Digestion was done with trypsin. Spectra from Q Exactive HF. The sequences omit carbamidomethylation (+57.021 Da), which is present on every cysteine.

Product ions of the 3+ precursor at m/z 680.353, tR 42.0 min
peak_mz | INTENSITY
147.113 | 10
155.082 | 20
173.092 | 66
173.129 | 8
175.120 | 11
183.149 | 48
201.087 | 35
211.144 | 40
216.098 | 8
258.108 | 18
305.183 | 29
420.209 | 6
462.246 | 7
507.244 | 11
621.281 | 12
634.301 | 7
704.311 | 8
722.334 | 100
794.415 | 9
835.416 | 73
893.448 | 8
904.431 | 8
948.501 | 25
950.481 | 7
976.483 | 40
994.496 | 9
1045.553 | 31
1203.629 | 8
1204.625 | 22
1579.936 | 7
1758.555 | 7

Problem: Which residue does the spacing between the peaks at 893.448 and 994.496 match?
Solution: The residue mass of threonine (T) is 101.048, which matches the gap of 101.048.

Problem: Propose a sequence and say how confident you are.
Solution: AEGASVHAIGTPLITNSDGTK (0.99)

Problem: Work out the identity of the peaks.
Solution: y1 (147.11), a2 (173.09), int PL-CO (183.15), b2 (201.09), int PL (211.14), int TN (216.10), b3 (258.11), y3 (305.18), y4 (420.21), y5 (507.24), y6 (621.28), b7-H2O (634.30), y7 (722.33), y8 (835.42), b10 (893.45), y9 (948.50), b11-H2O (976.48), b11 (994.50), y10 (1045.55), y12 (1203.63), b13 (1204.63)

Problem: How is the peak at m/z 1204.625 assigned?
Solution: The annotation at m/z 1204.625 is b13, which stands for the first 13 residues (AEGASVHAIGTPL), charge 1+.

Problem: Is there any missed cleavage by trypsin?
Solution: Count: 0.

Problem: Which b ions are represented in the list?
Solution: b2, b3, b10, b11 and b13.